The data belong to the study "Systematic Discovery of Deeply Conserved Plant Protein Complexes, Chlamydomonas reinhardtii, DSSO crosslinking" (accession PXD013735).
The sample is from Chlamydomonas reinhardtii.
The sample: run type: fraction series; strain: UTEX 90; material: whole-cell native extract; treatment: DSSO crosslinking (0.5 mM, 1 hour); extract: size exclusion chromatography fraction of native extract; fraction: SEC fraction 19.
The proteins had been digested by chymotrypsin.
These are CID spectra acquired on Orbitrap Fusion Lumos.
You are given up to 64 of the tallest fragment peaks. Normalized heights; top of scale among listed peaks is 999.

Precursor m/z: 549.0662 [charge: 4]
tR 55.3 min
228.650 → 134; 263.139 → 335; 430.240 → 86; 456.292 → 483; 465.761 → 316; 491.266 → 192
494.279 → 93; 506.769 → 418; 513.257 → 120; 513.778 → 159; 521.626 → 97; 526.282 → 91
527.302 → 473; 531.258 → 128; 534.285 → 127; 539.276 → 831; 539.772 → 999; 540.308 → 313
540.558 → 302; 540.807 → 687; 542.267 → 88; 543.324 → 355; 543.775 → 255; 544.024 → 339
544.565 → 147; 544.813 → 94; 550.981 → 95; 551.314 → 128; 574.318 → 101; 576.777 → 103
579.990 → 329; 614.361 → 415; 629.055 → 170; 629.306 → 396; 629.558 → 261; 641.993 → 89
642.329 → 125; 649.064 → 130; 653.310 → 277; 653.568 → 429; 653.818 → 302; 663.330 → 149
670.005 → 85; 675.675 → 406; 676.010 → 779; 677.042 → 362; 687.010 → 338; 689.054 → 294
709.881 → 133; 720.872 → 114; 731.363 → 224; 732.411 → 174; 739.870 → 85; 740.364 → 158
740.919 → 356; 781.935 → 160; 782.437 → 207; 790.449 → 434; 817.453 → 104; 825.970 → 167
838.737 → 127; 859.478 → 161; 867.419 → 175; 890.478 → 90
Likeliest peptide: KAELGDRLRLAGEAVASPARL
Confidence: 0.90
Modifications: none
Calculated monoisotopic mass: 2192.2389 Da
Precursor error: -1.5 ppm
Explained intensity: 27%
Bonds covered: 5 of 20
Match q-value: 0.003
Source protein: 1-phosphatidylinositol 4-kinase (CHLRE_05g245550v5, A0A2K3DS70)
Protein positions: 883-903
Peaks accounted for:
228.650 → 134 "y4 2+"; 263.139 → 335 "n/a"; 430.240 → 86 "n/a"; 456.292 → 483 "y4"; 465.761 → 316 "n/a"; 491.266 → 192 "n/a"
494.279 → 93 "b14 3+"; 506.769 → 418 "n/a"; 513.257 → 120 "n/a"; 513.778 → 159 "n/a"; 521.626 → 97 "n/a"; 526.282 → 91 "n/a"
527.302 → 473 "b15 3+"; 531.258 → 128 "n/a"; 534.285 → 127 "n/a"; 539.276 → 831 "n/a"; 539.772 → 999 "n/a"; 540.308 → 313 "n/a"
540.558 → 302 "n/a"; 540.807 → 687 "n/a"; 542.267 → 88 "n/a"; 543.324 → 355 "y5"; 543.775 → 255 "n/a"; 544.024 → 339 "n/a"
544.565 → 147 "prec-H2O 4+"; 544.813 → 94 "prec-NH3 4+"; 550.981 → 95 "b16 3+"; 551.314 → 128 "b16 3+ 13C"; 574.318 → 101 "n/a"; 576.777 → 103 "n/a"
579.990 → 329 "b17 3+"; 614.361 → 415 "y6"; 629.055 → 170 "n/a"; 629.306 → 396 "n/a"; 629.558 → 261 "n/a"; 641.993 → 89 "n/a"
642.329 → 125 "n/a"; 649.064 → 130 "n/a"; 653.310 → 277 "n/a"; 653.568 → 429 "n/a"; 653.818 → 302 "n/a"; 663.330 → 149 "n/a"
670.005 → 85 "n/a"; 675.675 → 406 "n/a"; 676.010 → 779 "n/a"; 677.042 → 362 "n/a"; 687.010 → 338 "n/a"; 689.054 → 294 "y20 3+"
709.881 → 133 "n/a"; 720.872 → 114 "n/a"; 731.363 → 224 "n/a"; 732.411 → 174 "n/a"; 739.870 → 85 "n/a"; 740.364 → 158 "n/a"
740.919 → 356 "b14 2+"; 781.935 → 160 "b15-NH3 2+"; 782.437 → 207 "b15-NH3 2+ 13C"; 790.449 → 434 "b15 2+"; 817.453 → 104 "b16-NH3 2+"; 825.970 → 167 "b16 2+"
838.737 → 127 "n/a"; 859.478 → 161 "n/a"; 867.419 → 175 "n/a"; 890.478 → 90 "n/a"